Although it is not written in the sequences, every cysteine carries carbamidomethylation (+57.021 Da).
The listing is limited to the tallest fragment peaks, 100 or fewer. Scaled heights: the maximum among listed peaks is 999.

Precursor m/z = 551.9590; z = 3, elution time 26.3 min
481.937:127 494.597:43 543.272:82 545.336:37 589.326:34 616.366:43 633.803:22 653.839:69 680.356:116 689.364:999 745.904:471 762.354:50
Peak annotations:
- y(4), 545.336
- y(5), 616.366
- y(9)++, 589.326
- y(10)++, 653.839
- y(11)++, 689.364
- y(12)++, 745.904
- y(11)-H2O++, 680.356
Putative peptide: YLAEREFEALKER
Match confidence: confident, 99%
Elemental formula: C74H116N20O23; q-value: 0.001; Order not fixed by the main ion series: R5-E8, L10-R13

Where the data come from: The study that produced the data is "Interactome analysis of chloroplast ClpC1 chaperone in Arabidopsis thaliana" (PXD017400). The biological material was derived from Arabidopsis thaliana. Sample conditions: material: rosette leaf, StrepTactin affinity eluate. Digestion protease: trypsin. Acquisition was done on Q Exactive.